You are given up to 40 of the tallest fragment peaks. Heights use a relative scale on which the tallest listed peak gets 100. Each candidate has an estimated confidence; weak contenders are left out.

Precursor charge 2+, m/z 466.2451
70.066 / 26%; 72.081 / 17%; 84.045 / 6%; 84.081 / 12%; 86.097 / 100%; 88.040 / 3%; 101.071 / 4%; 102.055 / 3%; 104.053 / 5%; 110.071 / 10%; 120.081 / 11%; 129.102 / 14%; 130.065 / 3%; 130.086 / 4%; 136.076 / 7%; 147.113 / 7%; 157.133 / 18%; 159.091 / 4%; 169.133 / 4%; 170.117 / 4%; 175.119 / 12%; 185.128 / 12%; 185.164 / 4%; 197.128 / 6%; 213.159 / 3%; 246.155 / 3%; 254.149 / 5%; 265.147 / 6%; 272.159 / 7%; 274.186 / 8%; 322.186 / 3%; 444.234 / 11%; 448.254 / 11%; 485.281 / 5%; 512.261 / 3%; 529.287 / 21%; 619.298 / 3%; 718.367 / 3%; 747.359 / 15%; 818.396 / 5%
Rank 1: LASMPAWR (almost certain)
Mods: none | Chemical formula: C42H66N12O10S | Calculated mass: 930.4746 Da | Precursor mass error: +1.2 ppm | Bonds covered: 5 of 7 | Protein: Espin (ESPN, B1AK53) | Location: 783-790 | Order taken from the database: P5-W7
Matched peaks:
175.119  y(1)
529.287  y(4)
265.147  y(4)++
747.359  y(6)
818.396  y(7)
185.128  b(2)
272.159  b(3)
512.261  y(4)-NH3
254.149  b(3)-H2O
157.133  a(2)
70.066  immonium P
86.097  immonium L/I
104.053  immonium M
159.091  immonium W

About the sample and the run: Species in the dataset: Homo sapiens and Mus musculus. Proteolysis was carried out with trypsin. Data were collected on Q Exactive.